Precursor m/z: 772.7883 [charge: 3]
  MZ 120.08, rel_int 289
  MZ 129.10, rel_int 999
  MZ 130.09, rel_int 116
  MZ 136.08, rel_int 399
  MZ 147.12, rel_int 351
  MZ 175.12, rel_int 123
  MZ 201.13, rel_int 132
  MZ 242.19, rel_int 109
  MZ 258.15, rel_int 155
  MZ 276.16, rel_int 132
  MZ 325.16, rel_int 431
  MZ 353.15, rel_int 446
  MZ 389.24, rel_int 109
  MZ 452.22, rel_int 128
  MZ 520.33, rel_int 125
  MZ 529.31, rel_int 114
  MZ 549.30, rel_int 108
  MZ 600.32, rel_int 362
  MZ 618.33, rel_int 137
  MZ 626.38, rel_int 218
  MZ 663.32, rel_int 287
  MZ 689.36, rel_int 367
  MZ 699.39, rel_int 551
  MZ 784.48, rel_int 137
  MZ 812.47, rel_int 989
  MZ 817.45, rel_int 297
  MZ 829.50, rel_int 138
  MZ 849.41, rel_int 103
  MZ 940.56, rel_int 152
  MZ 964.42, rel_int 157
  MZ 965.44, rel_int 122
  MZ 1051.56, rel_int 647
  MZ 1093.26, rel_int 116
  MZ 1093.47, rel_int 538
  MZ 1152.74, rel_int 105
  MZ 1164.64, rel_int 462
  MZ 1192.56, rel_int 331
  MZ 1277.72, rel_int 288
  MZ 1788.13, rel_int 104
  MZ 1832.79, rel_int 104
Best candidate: DRAGSIVLKVLISFKANDIEK (prob. 99%)
Formula: C104H178N28O31
Explained intensity: 64%
Bond coverage: 13 of 20
Protein match: Actin-related protein 2/3 complex subunit 5 (ARPC5, O15511)
Residues: 73-93
Precursor neutral mass: 2315.343 Da
Residues whose order the peaks leave open: D1-I6, S13-F14, N17-D18
Annotation:
immonium F	120.08
y1-H2O	129.10
y1-NH3	130.09
y1	147.12
SI internal	201.13
LK internal	242.19
y2-H2O	258.15
y2	276.16
y3	389.24
b10++	520.33
b6	600.32
y5	618.33
y6	689.36
b7	699.39
a8	784.48
b8	812.47
y7	817.45
b9	940.56
y9	1051.56
b11	1152.74
y10	1164.64
y11	1277.72

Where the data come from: Sample: Homo sapiens. Peptides were generated by digestion with trypsin. Peptide fragmentation: HCD.